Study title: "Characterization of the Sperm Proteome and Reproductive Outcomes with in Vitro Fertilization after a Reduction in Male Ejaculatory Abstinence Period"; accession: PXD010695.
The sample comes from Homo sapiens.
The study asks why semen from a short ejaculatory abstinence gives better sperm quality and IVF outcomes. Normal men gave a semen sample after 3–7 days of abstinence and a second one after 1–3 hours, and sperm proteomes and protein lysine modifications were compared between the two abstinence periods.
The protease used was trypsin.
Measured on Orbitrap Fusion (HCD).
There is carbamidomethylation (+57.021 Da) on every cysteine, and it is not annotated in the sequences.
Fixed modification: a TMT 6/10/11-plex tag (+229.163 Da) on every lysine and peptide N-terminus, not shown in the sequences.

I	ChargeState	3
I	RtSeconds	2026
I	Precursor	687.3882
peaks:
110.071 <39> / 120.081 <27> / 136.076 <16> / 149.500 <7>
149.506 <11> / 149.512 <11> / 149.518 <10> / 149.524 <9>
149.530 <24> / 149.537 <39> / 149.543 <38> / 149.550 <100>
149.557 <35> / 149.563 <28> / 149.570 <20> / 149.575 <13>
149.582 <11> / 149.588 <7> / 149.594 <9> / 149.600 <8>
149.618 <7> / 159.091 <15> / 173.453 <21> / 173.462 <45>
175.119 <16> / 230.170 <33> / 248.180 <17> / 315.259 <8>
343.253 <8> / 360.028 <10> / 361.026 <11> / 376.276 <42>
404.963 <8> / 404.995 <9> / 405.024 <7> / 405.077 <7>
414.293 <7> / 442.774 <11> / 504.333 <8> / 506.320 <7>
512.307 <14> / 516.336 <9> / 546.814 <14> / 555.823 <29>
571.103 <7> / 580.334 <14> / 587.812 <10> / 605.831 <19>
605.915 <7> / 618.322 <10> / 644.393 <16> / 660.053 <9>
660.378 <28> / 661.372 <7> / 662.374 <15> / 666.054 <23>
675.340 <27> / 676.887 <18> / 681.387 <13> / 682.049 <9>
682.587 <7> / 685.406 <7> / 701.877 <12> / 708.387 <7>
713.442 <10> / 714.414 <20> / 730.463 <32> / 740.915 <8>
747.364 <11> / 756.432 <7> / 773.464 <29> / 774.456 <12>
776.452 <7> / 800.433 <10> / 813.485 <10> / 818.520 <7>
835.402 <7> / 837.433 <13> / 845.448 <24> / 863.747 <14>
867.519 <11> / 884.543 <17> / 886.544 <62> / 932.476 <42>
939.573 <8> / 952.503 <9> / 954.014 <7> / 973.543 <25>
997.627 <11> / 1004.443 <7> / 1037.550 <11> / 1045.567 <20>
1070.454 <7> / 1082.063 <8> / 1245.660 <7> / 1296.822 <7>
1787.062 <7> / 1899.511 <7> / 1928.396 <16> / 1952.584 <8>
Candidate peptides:
#1 DITTLLHSLEQGM[+15.9949]K: 99%
Modifications: oxidation on M13
Chemical formula: C84[13C]8H156N20[15N]2O28S
Theoretical neutral mass: 2059.1389 Da
Intensity explained: 27%
From protein: E3 ubiquitin-protein ligase TRIM69 (TRIM69, Q86WT6)
Order not fixed by the main ion series: D1-T4, G12-M13
Fragment ions: 886.544 b6; 376.276 y1; 110.071 imm. H; 230.170 cleaved tag; 773.464 b5; 555.823 b8^2; 660.378 b4; 666.054 precursor-CH4SO^3; 676.887 b10^2; 644.393 y4-CH4SO; 512.307 b7^2; 580.334 y3; 546.814 b8-H2O^2; 681.387 precursor-H2O^3; 837.433 y5; 1037.550 y7; 587.812 y8^2; 516.336 y3-CH4SO; 740.915 b11^2; 708.387 y4